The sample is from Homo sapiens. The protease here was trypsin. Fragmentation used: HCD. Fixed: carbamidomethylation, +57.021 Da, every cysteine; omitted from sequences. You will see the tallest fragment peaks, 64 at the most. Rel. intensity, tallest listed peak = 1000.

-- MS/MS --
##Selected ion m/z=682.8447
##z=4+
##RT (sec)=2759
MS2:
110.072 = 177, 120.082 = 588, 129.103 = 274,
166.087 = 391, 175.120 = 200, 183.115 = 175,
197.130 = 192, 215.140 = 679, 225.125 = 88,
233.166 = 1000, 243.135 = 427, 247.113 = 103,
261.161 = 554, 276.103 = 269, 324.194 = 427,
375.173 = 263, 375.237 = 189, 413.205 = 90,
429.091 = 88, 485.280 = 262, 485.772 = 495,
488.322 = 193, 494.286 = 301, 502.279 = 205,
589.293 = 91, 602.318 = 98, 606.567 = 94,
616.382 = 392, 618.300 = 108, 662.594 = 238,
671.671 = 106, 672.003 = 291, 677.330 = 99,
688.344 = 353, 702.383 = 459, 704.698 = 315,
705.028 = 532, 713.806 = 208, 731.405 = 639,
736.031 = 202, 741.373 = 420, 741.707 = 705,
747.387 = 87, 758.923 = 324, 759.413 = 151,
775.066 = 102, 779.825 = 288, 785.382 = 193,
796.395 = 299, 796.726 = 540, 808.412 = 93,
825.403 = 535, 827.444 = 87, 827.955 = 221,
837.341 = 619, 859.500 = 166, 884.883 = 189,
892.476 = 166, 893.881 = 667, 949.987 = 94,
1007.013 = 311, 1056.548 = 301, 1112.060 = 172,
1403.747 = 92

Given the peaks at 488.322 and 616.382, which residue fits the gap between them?
Spacing 128.060 -> glutamine (Q), residue mass 128.059.

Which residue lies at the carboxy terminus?
Arginine (R)

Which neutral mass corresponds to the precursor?
In daltons, 2727.350, from (m/z − 1.00728) × 4.

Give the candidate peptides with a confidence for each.
ELVM[Oxidation]QVDDEHLSLTDQKDQLSLR
Conf.: very high

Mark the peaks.
ion	m/z
a2	215.140
y6	731.405
y20^3+ isotope	796.726
y18^3+ isotope	705.028
y8-17^2+	485.772
y12^2+	702.383
b3-18	324.194
b2	243.135
y5	616.382
y13^2+	758.923
y18^3+	704.698
y17^2+	1007.013
y8^2+	494.286
y18^2+	1056.548
y20^3+	796.395
internal-M[Oxidation]Q	276.103
internal-VM[Oxidation]Q	375.173
y8-18^2+	485.280
y1	175.120
y4	488.322
b20^3+	785.382
y3	375.237
imm. H	110.072
y19-17^2+	1112.060
y7	859.500
y17^3+	671.671
internal-VM[Oxidation]	247.113
y10^2+	602.318
y12	1403.747
b2-18	225.125
y19^3+	747.387
y14^2+	827.444